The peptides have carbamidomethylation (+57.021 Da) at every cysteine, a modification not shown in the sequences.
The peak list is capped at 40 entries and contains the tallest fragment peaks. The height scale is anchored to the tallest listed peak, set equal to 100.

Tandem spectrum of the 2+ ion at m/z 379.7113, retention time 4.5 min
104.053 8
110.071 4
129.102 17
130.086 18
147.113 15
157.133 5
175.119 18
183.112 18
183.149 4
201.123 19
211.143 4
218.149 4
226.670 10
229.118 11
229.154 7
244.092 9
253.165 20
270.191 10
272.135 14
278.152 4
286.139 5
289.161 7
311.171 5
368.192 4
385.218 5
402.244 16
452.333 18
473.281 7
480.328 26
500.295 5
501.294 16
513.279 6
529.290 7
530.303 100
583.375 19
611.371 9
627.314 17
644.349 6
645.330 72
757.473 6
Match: LDGALNR
Estimated probability: 80%
Could also be: LDGAINR (20%)
These differ only by I and L, which have the same mass.
Neutral mass: 757.408 Da
Peak identities, taking the likeliest candidate:
m/z 175.12: y1
m/z 289.16: y2
m/z 402.24: y3
m/z 473.28: y4
m/z 530.30: y5
m/z 645.33: y6
m/z 229.12: b2
m/z 286.14: b3
m/z 272.14: y2-NH3
m/z 385.22: y3-NH3
m/z 513.28: y5-NH3
m/z 627.31: y6-H2O
m/z 201.12: a2
m/z 244.09: int(DGA)

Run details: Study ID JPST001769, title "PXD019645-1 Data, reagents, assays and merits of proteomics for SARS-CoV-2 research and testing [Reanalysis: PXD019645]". Protein cleavage by trypsin. These spectra were measured on Orbitrap Fusion Lumos.